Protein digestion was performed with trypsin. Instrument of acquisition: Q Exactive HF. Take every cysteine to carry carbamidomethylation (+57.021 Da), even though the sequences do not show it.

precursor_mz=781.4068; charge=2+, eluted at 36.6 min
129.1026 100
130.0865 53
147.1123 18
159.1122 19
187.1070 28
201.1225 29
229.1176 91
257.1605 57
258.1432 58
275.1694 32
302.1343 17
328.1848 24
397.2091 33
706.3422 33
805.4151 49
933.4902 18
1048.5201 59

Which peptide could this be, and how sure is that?
  LDVSVDKVSGSAEQK, 99%

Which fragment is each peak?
[(147.11, "y1"), (275.17, "y2"), (706.34, "y7"), (933.49, "y9"), (1048.52, "y10"), (229.12, "b2"), (328.18, "b3"), (129.10, "y1-H2O"), (130.09, "y1-NH3"), (257.16, "y2-H2O"), (258.14, "y2-NH3"), (397.21, "b4-H2O"), (201.12, "a2"), (159.11, "VS-CO internal"), (187.11, "VS internal"), (302.13, "DVS internal")]

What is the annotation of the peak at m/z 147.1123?
The m/z 147.1123 peak is y1, meaning the last residue (K), charge 1+.

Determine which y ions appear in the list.
y1, y2, y7, y9 and y10.